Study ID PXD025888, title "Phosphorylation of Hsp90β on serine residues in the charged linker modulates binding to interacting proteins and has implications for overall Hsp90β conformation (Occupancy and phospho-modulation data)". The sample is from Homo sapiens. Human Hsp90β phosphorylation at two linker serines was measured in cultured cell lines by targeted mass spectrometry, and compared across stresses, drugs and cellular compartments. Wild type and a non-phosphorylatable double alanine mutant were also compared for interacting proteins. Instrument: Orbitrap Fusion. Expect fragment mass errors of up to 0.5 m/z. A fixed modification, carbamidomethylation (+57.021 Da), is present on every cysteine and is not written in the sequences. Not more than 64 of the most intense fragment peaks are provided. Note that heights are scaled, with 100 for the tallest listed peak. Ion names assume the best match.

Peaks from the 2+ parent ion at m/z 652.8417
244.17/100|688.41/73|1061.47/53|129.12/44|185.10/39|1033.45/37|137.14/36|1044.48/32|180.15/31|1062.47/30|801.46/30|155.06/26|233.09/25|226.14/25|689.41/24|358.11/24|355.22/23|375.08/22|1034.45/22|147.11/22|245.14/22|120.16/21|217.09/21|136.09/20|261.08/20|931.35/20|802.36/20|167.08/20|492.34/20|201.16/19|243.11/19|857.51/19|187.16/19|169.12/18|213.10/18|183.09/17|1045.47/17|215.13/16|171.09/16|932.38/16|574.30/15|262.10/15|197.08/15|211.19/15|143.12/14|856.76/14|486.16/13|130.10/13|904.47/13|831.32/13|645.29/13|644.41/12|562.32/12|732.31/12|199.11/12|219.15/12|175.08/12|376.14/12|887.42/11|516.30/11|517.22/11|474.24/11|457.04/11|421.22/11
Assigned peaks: y1 +K[Label:13C(6)15N(2)] 155.06 | y3 +SI 355.22 | y4 +H 492.34 | y6 +PV 688.41 | y7 +L 801.46 | y9 +DQ 1044.48 | b2 +EM 261.08 | y1-H2O 137.14 | y4-H2O 474.24 | y5-NH3 574.30 | b2-H2O 243.11 | b3-H2O 358.11 | b4-H2O 486.16 | a2 233.09 | y6 iso1 689.41 | y7 iso1 802.36 | y9 iso1 1045.47
Shortlist:
1. EMDQLPVHSIK[Label:13C(6)15N(2)]	near certain
Share of listed intensity explained: 31%; Bond coverage: 6 of 10; Order taken from the database: E1-M2, D3-Q4, P6-V7, S9-I10